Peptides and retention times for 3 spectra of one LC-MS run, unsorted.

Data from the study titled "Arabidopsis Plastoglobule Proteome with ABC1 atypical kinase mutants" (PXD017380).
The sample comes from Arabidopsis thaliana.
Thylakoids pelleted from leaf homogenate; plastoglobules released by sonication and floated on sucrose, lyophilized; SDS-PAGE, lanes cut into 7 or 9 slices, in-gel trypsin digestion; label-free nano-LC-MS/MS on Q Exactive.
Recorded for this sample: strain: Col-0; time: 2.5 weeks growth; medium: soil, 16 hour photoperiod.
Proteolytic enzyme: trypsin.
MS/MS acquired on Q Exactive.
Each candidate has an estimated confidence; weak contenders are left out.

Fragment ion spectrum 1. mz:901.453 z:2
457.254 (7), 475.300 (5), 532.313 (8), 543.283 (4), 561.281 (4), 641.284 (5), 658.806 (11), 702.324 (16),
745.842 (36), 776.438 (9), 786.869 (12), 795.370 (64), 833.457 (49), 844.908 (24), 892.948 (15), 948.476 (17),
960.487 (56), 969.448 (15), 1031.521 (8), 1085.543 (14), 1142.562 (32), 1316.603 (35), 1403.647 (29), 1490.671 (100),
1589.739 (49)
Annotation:
532.313	y6
776.438	y8 +PF
833.457	y9 +G
948.476	y10 +D
1085.543	y11 +H
543.283	y11^2+
1142.562	y12 +G
1316.603	y13 +C[Propionamide]
658.806	y13^2+
1403.647	y14 +S
702.324	y14^2+
1490.671	y15 +S
745.842	y15^2+
1589.739	y16 +V
795.370	y16^2+
844.908	y17^2+ +V
969.448	b9
786.869	y16-NH3^2+
892.948	parent-NH3^2+
Leading candidate: IVVSSC[Propionamide]GHDGPFGATGVK
Conf.: 90%
Recorded at 29.3 min

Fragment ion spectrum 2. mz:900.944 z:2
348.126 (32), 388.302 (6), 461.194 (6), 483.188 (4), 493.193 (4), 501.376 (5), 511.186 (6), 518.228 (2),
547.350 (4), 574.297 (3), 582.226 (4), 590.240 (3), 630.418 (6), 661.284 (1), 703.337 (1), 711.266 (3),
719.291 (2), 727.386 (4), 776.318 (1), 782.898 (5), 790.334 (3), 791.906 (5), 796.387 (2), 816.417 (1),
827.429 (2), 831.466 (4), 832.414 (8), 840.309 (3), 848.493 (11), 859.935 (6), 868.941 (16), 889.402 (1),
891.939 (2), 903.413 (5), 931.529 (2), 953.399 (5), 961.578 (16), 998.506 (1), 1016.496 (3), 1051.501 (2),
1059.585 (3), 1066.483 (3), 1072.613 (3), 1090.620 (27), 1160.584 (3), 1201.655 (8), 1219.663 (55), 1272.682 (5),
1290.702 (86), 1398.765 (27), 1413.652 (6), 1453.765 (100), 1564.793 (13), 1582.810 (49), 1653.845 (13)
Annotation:
501.376	y4
630.418	y5 +E
848.493	y6 +W[Dioxidation]
961.578	y7 +L
1090.620	y8 +E
1219.663	y9 +E
1290.702	y10 +A
1453.765	y11 +Y
727.386	y11^2+
1582.810	y12 +E
791.906	y12^2+
1653.845	y13 +A
827.429	y13^2+
348.126	b3 +M[Oxidation]AE
511.186	b4 +Y
582.226	b5 +A
711.266	b6 +E
840.309	b7 +E
953.399	b8 +L
831.466	y6-NH3
1072.613	y8-H2O
1201.655	y9-H2O
1272.682	y10-H2O
1564.793	y12-H2O
782.898	y12-H2O^2+
518.228	b5-CH4SO
776.318	b7-CH4SO
889.402	b8-CH4SO
868.941	parent-CH4SO^2+
891.939	parent-H2O^2+
493.193	int. EYAE
Leading candidate: M[Oxidation]AEYAEELW[Dioxidation]ELLKK
Conf.: 90%
Recorded at 41.1 min

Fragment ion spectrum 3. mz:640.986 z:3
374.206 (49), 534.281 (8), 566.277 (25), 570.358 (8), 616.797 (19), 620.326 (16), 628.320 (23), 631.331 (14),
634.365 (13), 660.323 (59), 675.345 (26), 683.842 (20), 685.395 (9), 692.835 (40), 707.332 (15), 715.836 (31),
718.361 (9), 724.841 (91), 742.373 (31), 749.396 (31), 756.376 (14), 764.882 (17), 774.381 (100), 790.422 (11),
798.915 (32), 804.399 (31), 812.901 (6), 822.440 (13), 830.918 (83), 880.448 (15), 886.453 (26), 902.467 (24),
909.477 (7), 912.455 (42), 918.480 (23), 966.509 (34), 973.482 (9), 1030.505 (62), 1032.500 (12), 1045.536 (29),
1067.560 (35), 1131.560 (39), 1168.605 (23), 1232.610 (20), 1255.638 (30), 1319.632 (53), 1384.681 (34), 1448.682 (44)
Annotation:
634.365	y5
749.396	y6 +D
886.453	y7 +H
973.482	y8 +S
1030.505	y9 +G
1131.560	y10 +T
566.277	y10^2+
1232.610	y11 +T
616.797	y11^2+
1319.632	y12 +S
660.323	y12^2+
1448.682	y13 +E
724.841	y13^2+
774.381	y14^2+ +V
830.918	y15^2+ +L
912.455	y16^2+ +Y
374.206	b3 +PYL
764.882	b14^2+
685.395	y6-CH4SO
966.509	y9-CH4SO
1067.560	y10-CH4SO
534.281	y10-CH4SO^2+
1168.605	y11-CH4SO
1255.638	y12-CH4SO
628.320	y12-CH4SO^2+
1384.681	y13-CH4SO
715.836	y13-H2O^2+
Leading candidate: PYLVESTTGSHDLQM[Oxidation]VK
Conf.: 99%
Recorded at 29.4 min